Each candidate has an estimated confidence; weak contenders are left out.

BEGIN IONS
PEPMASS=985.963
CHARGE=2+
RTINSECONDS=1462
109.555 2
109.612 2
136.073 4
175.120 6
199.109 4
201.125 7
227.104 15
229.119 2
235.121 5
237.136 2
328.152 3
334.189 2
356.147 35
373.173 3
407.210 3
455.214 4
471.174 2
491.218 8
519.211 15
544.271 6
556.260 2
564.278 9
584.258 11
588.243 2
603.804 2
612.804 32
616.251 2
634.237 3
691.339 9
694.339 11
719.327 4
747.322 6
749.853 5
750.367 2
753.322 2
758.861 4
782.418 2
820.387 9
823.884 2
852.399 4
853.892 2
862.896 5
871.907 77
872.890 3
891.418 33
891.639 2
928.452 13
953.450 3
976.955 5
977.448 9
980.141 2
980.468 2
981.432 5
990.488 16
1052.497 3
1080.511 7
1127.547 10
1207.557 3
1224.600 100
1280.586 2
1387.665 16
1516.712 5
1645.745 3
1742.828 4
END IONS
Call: DLPEEYPHVAEFHTMR [99%]
Modified residues: none
Molecular formula: C88H127N23O27S
Theoretical neutral mass: 1969.8992 Da
Explained intensity: 91%
Cleavages seen: 14 of 15
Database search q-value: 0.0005
Observed mass: 1969.911 Da
Specificity: one end was not made by the enzyme
Matched peaks: {"1224.60": "y10", "871.91": "y14++", "356.15": "int PEE", "891.42": "y7", "612.80": "y10++", "990.49": "y8", "1387.67": "y11", "519.21": "int PEEY", "227.10": "int PE", "928.45": "y15++", "694.34": "y11++", "584.26": "b5", "1127.55": "y9", "691.34": "y5", "564.28": "y9++", "820.39": "y6", "977.45": "precursor-NH3++", "491.22": "b8++", "1080.51": "b9", "201.13": "a2", "175.12": "y1", "544.27": "y4", "747.32": "b6", "976.96": "precursor-H2O++", "235.12": "int PH", "1516.71": "y12", "981.43": "b8", "749.85": "y12-H2O++", "862.90": "y14-H2O++", "758.86": "y12++", "1742.83": "y14", "199.11": "int PE-CO", "719.33": "a6", "455.21": "b4", "1645.75": "y13", "407.21": "y3", "1207.56": "y10-NH3", "753.32": "int PEEYPH", "334.19": "int PHV", "556.26": "a5", "603.80": "y10-H2O++", "1280.59": "b11", "229.12": "b2", "237.14": "int HV"}

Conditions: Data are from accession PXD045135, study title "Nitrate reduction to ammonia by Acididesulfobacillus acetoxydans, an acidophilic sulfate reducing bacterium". Sample source (organism): Acididesulfobacillus acetoxydans. The sample was digested using trypsin. Fragmentation by HCD; spectra measured on Orbitrap Exploris 480.